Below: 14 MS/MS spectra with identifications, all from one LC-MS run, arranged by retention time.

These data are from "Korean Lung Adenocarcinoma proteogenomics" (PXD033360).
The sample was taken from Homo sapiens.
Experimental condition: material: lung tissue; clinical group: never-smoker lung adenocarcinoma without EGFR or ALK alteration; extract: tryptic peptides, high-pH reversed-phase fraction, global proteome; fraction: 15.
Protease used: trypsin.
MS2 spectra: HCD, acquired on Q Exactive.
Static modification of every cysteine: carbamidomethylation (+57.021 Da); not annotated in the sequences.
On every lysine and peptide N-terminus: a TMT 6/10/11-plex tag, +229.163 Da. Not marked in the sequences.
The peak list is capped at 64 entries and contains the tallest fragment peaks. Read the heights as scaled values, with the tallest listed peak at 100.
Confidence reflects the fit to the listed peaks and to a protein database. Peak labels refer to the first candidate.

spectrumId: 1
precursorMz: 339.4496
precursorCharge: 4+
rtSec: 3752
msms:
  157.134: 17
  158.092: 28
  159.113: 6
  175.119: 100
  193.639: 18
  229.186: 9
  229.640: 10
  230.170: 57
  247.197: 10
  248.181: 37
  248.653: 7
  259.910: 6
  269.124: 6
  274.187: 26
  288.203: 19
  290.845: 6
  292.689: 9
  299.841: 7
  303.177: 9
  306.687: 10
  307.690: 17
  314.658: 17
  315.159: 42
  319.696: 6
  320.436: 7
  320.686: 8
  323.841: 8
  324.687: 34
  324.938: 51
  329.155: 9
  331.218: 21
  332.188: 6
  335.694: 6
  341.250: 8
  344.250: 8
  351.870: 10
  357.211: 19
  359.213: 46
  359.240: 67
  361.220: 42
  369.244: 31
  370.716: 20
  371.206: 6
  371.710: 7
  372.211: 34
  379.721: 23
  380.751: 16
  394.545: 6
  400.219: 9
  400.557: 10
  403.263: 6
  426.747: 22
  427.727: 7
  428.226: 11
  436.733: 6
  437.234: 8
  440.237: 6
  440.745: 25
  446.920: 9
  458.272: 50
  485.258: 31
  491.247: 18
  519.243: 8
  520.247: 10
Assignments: y1-NH3 158.092 | y1 175.119 | b1^2 193.639 | y4^2 229.640 | cleaved tag 230.170 | y2 274.187 | b5^3 299.841 | b3^2 306.687 | y5^2 307.690 | y8^3 323.841 | y3 361.220 | b4^2 371.206 | y6^2 372.211 | y7-H2O^2 427.727 | y7^2 436.733 | b5-NH3^2 440.745 | y4 458.272 | y8^2 485.258
Best match: RPEERPSVR (confidence 0.99)

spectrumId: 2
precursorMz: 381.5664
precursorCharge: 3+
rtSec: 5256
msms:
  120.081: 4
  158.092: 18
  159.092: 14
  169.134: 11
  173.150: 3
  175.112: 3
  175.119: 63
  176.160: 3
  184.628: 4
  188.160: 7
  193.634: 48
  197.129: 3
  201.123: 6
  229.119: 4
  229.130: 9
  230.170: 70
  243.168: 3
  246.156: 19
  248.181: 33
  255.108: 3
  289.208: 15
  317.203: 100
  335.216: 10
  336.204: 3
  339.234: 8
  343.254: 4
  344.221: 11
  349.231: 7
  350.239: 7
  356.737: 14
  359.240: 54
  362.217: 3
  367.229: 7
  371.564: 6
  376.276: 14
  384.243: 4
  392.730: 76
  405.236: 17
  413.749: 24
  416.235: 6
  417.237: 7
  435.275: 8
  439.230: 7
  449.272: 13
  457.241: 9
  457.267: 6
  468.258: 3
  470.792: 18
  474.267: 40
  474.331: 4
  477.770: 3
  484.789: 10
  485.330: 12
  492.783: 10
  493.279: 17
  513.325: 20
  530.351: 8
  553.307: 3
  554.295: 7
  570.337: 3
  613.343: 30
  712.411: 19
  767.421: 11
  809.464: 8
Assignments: y1-NH3 158.092 | PV-CO internal 169.134 | y1 175.119 | PV internal 197.129 | DL-CO internal 201.123 | DL internal 229.119 | y2-NH3 229.130 | cleaved tag 230.170 | y2 246.156 | a1 289.208 | b1 317.203 | b4^2 335.216 | y3 359.240 | b5^2 392.730 | y7-NH3^2 405.236 | y7^2 413.749 | b6^2 449.272 | y4-NH3 457.241 | PVRD internal 468.258 | y4 474.267 | b7^2 484.789 | a3 485.330 | b3 513.325 | y5-NH3 613.343 | y6-NH3 712.411 | b5-NH3 767.421 | y7-NH3 809.464
Best match: SPVRDLAR (confidence 0.99)

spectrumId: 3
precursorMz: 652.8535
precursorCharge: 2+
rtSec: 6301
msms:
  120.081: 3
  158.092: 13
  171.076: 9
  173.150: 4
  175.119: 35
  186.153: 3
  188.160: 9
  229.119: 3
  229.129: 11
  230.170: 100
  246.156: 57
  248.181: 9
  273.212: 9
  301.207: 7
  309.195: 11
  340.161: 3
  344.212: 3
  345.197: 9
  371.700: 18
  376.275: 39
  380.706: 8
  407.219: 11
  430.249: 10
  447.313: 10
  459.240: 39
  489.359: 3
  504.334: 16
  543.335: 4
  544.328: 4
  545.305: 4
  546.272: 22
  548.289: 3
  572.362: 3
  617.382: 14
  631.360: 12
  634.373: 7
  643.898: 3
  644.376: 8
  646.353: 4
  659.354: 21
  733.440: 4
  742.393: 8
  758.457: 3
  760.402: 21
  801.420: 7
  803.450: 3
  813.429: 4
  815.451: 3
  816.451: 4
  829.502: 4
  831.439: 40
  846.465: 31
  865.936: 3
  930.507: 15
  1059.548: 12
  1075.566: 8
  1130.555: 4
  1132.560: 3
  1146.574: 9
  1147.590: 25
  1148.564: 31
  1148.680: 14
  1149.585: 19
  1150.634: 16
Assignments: y1-NH3 158.092 | y1 175.119 | y2-NH3 229.129 | cleaved tag 230.170 | y2 246.156 | b2 344.212 | b3 459.240 | y5 545.305 | b4 546.272 | a5 631.360 | y6 646.353 | b5 659.354 | b6-H2O 742.393 | b6 760.402 | a7 803.450 | b7-H2O 813.429 | b7 831.439 | y8 846.465 | b8 930.507 | b9 1059.548
Best match: GGDSITAVEAR (confidence 0.99)

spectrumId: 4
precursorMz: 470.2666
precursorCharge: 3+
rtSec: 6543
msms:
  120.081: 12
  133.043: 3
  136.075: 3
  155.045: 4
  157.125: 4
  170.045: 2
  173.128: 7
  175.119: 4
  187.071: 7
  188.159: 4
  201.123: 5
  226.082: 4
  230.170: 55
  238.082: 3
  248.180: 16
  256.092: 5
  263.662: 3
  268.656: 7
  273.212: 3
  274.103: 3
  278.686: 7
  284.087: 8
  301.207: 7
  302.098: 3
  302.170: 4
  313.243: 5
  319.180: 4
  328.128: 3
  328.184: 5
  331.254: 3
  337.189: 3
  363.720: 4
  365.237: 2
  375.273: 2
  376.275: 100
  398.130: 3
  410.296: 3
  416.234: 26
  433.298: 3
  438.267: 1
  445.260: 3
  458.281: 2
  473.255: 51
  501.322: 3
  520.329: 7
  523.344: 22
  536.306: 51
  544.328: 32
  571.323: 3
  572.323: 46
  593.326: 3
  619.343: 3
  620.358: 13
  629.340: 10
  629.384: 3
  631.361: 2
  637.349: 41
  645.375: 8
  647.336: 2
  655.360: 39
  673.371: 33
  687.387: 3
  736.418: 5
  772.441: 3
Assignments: imm(C(cam)) 133.043 | VT-CO internal 173.128 | VT internal 201.123 | cleaved tag 230.170 | y2^2 268.656 | a1 273.212 | b1 301.207 | TVT internal 302.170 | y3^2 319.180 | y1 376.275 | b2 416.234 | a3 445.260 | b3 473.255 | y2 536.306 | a4 544.328 | b4 572.323 | y3-H2O 619.343 | y3 637.349 | a5 645.375 | b5-H2O 655.360 | b5 673.371 | y4 736.418 | b6 772.441
Best match: ADGVTVTCK (confidence 0.99)

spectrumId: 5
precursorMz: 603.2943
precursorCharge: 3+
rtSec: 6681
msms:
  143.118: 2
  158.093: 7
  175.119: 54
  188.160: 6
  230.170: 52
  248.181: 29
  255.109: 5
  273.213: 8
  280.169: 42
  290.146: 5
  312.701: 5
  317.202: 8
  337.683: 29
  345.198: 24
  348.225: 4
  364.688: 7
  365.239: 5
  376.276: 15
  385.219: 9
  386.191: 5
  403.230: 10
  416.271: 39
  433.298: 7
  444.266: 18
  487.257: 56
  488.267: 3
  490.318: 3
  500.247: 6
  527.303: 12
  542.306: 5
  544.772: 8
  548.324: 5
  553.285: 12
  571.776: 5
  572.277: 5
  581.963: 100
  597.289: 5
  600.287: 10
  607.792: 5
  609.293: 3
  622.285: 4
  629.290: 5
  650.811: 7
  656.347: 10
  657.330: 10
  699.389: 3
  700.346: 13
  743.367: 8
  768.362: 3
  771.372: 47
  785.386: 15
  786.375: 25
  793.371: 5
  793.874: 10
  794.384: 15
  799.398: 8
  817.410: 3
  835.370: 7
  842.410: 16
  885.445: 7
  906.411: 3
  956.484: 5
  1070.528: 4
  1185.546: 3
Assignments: y1-NH3 158.093 | y1 175.119 | cleaved tag 230.170 | y4^2 280.169 | y2 290.146 | a1 317.202 | y5^2 337.683 | b1 345.198 | y3-H2O 385.219 | y3 403.230 | a2 416.271 | b2 444.266 | y8^2 487.257 | VEDR internal 500.247 | b3-CH4SO 527.303 | y4-NH3 542.306 | y9^2 544.772 | precursor-CH4SO^3 581.963 | precursor-H2O^3 597.289 | y10-H2O^2 600.287 | y10^2 609.293 | y5-H2O 656.347 | y5-NH3 657.330 | b5-CH4SO 771.372 | y6-H2O 785.386 | y6-NH3 786.375 | b5 835.370 | b6-CH4SO 842.410 | y7-NH3 885.445 | b6 906.411 | y8-NH3 956.484 | y9-H2O 1070.528 | b9-CH4SO 1185.546
Best match: DVM(ox)EDAVEDRLDR (confidence 0.99)

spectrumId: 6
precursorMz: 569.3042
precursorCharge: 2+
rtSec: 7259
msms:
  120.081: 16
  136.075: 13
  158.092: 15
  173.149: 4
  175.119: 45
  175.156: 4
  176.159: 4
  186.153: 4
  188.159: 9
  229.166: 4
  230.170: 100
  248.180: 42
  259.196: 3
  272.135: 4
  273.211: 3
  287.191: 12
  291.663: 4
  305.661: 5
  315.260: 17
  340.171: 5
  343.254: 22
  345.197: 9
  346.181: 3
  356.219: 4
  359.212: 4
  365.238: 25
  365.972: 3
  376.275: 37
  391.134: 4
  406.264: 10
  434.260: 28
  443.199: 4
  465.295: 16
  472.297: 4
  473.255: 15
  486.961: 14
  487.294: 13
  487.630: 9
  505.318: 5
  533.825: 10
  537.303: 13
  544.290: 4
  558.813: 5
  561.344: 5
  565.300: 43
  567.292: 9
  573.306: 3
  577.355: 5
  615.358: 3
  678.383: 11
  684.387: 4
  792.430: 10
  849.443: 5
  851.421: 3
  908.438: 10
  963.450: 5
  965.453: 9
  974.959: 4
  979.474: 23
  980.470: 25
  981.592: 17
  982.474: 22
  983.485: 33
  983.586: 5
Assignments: imm(F) 120.081 | y1-NH3 158.092 | y1 175.119 | cleaved tag 230.170 | a1 259.196 | y2-NH3 272.135 | b1 287.191 | y3 346.181 | a2 406.264 | b2 434.260 | y4-NH3 443.199 | a3 537.303 | b3 565.300 | y5 573.306 | b4 678.383 | b5 792.430 | b6 849.443 | y7 851.421
Best match: GFMINGNR (confidence 0.99)

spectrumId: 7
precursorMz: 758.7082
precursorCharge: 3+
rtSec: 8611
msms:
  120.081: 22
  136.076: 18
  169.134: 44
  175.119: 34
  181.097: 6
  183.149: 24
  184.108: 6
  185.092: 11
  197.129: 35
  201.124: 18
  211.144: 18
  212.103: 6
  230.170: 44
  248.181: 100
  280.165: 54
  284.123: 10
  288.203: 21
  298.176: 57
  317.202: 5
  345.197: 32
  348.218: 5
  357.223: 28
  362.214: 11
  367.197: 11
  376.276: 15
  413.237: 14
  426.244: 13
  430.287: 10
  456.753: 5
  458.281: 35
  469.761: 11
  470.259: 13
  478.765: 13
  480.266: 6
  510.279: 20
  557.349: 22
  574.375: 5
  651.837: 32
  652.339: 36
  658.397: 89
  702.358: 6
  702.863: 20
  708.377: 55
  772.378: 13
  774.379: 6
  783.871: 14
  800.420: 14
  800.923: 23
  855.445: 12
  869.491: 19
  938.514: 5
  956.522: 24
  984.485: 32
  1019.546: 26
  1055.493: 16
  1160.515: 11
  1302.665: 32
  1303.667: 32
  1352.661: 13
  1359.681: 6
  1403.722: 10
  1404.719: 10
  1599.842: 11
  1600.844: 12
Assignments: imm(F) 120.081 | imm(Y) 136.076 | y1 175.119 | cleaved tag 230.170 | b1 317.202 | b2 480.266 | b4 708.377 | y6-NH3 774.379 | y12^2 783.871 | b5 855.445 | b6 984.485 | y9-NH3 1160.515
Best match: SYIDFEIEQEETERTR (confidence 0.90)

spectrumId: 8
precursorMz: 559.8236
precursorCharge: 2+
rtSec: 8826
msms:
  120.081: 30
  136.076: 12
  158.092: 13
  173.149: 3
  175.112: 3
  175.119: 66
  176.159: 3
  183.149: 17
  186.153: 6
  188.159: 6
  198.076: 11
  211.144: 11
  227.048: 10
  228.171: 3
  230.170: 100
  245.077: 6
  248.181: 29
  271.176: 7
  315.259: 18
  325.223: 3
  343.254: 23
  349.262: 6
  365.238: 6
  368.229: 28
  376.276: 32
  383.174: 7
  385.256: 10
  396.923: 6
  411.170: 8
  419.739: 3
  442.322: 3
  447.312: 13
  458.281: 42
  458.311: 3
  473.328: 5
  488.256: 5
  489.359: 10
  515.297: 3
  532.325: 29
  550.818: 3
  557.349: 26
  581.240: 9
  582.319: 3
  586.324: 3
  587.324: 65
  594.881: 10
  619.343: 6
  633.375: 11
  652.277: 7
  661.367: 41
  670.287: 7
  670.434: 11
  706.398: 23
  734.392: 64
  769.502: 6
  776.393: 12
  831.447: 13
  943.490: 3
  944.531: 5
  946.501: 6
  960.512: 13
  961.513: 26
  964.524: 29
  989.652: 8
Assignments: imm(F) 120.081 | y1-NH3 158.092 | y1 175.119 | PI-CO internal 183.149 | PI internal 211.144 | cleaved tag 230.170 | DE internal 245.077 | y2-NH3 271.176 | a1 315.259 | b1 343.254 | y3-NH3 368.229 | y3 385.256 | b2 458.281 | y4-NH3 515.297 | y4 532.325 | precursor-H2O^2 550.818 | b3 587.324 | y5 661.367 | a4 706.398 | b4 734.392 | y6 776.393 | b5 831.447 | b6 944.531
Best match: IDEFPIR (confidence 0.99)

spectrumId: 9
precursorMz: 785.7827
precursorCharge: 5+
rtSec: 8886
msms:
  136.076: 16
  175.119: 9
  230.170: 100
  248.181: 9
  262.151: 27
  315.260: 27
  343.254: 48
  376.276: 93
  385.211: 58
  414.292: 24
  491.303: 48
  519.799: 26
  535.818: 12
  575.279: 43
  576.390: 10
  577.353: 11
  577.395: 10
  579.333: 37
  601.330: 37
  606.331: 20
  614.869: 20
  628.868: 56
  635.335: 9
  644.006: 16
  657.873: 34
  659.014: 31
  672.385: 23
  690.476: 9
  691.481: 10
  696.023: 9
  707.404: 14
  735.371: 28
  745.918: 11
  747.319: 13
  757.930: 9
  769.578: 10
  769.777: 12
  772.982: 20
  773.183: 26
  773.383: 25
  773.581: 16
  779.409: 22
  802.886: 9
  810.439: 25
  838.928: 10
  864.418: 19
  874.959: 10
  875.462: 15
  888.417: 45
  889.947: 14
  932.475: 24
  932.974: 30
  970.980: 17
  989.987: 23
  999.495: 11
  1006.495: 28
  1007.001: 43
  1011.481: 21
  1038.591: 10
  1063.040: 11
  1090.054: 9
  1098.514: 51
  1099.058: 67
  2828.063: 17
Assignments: imm(Y) 136.076 | y1 175.119 | cleaved tag 230.170 | y2 262.151 | b5^2 385.211 | b8^2 519.799 | y5 575.279 | b9^2 601.330 | b10^2 657.873 | b11^2 707.404 | y7 747.319 | b12^2 757.930 | precursor-CH4SO^5 772.982 | precursor-CH4SO^5 iso1 773.183 | precursor-CH4SO^5 iso2 773.383 | precursor-CH4SO^5 iso3 773.581 | y15^2 802.886 | y18^2 888.417 | b8 1038.591
Best match: RPNGDIVGYLVTCEM(ox)AQGGGPATAFRVDGDSPESR (confidence 0.90)

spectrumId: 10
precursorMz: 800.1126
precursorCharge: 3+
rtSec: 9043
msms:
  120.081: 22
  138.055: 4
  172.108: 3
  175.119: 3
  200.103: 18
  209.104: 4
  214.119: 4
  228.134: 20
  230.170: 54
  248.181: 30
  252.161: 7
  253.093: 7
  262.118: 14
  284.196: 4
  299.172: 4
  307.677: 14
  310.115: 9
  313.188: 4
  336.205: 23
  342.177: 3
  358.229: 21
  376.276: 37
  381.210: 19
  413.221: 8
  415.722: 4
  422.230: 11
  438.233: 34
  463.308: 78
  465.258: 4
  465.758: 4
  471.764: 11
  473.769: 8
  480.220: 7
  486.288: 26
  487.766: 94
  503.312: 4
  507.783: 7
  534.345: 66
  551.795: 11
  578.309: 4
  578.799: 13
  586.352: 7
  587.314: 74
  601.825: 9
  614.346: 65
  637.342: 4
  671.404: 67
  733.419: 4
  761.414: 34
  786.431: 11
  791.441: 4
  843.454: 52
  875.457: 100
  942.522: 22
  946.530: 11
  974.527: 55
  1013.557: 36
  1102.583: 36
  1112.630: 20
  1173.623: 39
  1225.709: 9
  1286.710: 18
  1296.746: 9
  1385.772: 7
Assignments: imm(F) 120.081 | QA-CO internal 172.108 | QA internal 200.103 | HA internal 209.104 | NV internal 214.119 | VQ internal 228.134 | cleaved tag 230.170 | DH internal 253.093 | FN internal 262.118 | ALV internal 284.196 | VQA internal 299.172 | GDH internal 310.115 | QAL internal 313.188 | y4^2 336.205 | NVQ internal 342.177 | b1 358.229 | y1 376.276 | y6-H2O^2 413.221 | y6^2 422.230 | y2 463.308 | y7^2 471.764 | b2 486.288 | y3 534.345 | a3 586.352 | b3 614.346 | y4 671.404 | a4 733.419 | b4 761.414 | y5 786.431 | y6 843.454 | b5 875.457 | y7 942.522 | a6 946.530 | b6 974.527 | y8 1013.557 | b7 1102.583 | y9 1112.630 | b8 1173.623 | y10 1225.709 | b9 1286.710 | y11 1296.746 | b10 1385.772
Best match: QQQFNVQALVAVGDHASK (confidence 0.99)

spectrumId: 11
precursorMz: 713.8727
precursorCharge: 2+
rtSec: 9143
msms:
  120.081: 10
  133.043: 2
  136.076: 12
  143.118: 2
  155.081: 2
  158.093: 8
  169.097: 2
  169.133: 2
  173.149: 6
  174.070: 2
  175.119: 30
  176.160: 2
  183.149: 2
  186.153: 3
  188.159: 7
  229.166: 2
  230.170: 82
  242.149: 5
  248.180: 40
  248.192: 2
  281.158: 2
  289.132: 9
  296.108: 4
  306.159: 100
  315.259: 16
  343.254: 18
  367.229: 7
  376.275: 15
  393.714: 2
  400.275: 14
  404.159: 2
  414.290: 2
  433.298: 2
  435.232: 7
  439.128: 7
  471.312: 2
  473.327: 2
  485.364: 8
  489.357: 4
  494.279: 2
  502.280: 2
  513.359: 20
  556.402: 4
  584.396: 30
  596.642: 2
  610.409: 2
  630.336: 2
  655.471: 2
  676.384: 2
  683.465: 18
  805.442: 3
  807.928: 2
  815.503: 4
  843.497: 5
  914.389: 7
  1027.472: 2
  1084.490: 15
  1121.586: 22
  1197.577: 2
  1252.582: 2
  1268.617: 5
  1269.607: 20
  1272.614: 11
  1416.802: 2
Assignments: imm(C(cam)) 133.043 | imm(Y) 136.076 | y1-NH3 158.093 | y1 175.119 | cleaved tag 230.170 | GLA internal 242.149 | y2-NH3 289.132 | y2 306.159 | a1 315.259 | b1 343.254 | b2 400.275 | y3-NH3 404.159 | CYD internal 439.128 | a3 485.364 | b3 513.359 | a4 556.402 | b4 584.396 | a5 655.471 | b5 683.465 | a6 815.503 | b6 843.497 | y7 914.389 | y8 1027.472 | y9 1084.490 | b8 1121.586
Best match: IGLAVCYDMR (confidence 0.99)

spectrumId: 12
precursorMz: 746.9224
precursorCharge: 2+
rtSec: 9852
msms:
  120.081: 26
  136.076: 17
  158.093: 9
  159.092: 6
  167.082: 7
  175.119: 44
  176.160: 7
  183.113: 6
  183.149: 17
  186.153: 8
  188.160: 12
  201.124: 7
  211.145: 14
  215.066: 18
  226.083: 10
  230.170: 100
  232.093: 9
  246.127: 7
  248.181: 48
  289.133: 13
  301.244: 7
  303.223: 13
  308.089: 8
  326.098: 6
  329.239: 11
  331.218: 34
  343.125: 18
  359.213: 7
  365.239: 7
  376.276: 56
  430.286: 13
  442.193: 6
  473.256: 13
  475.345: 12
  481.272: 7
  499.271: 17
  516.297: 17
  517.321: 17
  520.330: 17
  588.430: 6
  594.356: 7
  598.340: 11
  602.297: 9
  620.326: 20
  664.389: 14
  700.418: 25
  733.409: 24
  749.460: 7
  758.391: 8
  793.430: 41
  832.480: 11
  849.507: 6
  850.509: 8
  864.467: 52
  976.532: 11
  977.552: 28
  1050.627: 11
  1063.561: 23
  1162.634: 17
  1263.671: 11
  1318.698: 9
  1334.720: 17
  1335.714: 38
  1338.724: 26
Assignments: imm(F) 120.081 | y1-NH3 158.093 | y1 175.119 | cleaved tag 230.170 | y2-NH3 289.133 | a1 303.223 | b1 331.218 | b2 430.286 | y4-NH3 499.271 | y4 516.297 | b3 517.321 | b4 664.389 | y6 700.418 | b5 793.430 | b6 864.467 | y8 976.532 | b7 977.552 | y9 1063.561 | y10 1162.634
Best match: TVSFEALPIMR (confidence 0.99)
Another precursor seems to contribute: GADFLVTEVENGGSLGSK/3 at m/z 746.74, with y1 376.276 | b3 473.256 | y3 520.330 | b4 620.326 | b5 733.409 | b6 832.480

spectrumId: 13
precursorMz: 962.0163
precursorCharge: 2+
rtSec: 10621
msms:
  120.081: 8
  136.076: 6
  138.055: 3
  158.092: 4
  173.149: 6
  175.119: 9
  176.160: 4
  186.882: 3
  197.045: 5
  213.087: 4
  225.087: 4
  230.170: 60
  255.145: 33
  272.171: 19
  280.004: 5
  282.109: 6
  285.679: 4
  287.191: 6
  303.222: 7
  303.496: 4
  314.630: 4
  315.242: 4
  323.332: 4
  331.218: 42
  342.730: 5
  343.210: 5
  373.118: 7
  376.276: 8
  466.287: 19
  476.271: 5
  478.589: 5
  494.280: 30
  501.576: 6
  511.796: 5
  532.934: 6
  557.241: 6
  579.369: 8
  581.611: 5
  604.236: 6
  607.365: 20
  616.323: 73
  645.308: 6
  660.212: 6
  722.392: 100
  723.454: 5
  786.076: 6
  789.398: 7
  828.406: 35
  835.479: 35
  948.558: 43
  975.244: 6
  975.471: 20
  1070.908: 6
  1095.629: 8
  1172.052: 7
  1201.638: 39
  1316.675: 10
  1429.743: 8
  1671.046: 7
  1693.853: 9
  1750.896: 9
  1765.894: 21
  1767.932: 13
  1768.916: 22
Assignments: imm(F) 120.081 | imm(Y) 136.076 | y1-NH3 158.092 | y1 175.119 | PD internal 213.087 | cleaved tag 230.170 | y2-NH3 255.145 | y2 272.171 | a1 303.222 | b1 331.218 | y3 343.210 | PDC internal 373.118 | a2 466.287 | b2-H2O 476.271 | b2 494.280 | PDCLA internal 557.241 | a3 579.369 | b3 607.365 | y5 616.323 | b4 722.392 | y7 828.406 | b5 835.479 | b6 948.558 | y8 975.471 | b7 1095.629 | y10 1201.638 | y11 1316.675 | y12 1429.743
Best match: TYIDLIFPDCLAPR (confidence 0.99)

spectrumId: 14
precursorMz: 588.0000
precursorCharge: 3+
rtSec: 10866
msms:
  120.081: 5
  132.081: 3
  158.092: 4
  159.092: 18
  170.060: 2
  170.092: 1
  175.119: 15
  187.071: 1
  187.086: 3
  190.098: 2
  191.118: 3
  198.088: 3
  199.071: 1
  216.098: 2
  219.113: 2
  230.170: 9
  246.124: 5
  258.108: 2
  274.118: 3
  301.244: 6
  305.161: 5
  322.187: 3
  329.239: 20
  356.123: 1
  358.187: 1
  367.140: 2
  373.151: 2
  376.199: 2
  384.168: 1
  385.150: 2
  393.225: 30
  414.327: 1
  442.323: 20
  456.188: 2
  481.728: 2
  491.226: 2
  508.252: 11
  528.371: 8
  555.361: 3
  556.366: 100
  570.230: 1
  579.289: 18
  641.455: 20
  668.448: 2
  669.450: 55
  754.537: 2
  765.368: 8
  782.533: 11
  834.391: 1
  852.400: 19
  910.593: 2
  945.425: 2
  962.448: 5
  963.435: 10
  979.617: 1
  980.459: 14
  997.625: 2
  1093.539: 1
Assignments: imm(F) 120.081 | y1-NH3 158.092 | imm(W) 159.092 | y1 175.119 | AD internal 187.071 | AF-CO internal 191.118 | QS-H2O internal 198.088 | QS internal 216.098 | AF internal 219.113 | cleaved tag 230.170 | SW-CO internal 246.124 | ADA internal 258.108 | SW internal 274.118 | a1 301.244 | y2-NH3 305.161 | y2 322.187 | b1 329.239 | WAD internal 373.151 | y3-NH3 376.199 | y3 393.225 | a2 414.327 | b2 442.323 | y8-H2O^2 481.728 | y4-NH3 491.226 | y4 508.252 | a3 528.371 | b3 556.366 | y5 579.289 | a4 641.455 | b4 669.450 | a5 754.537 | y6 765.368 | b5 782.533 | y7-H2O 834.391 | y7 852.400 | b6 910.593 | y8-H2O 962.448 | y8-NH3 963.435 | b7-H2O 979.617 | y8 980.459 | b7 997.625 | y9 1093.539
Best match: VLNLIQSWADAFR (confidence 0.99)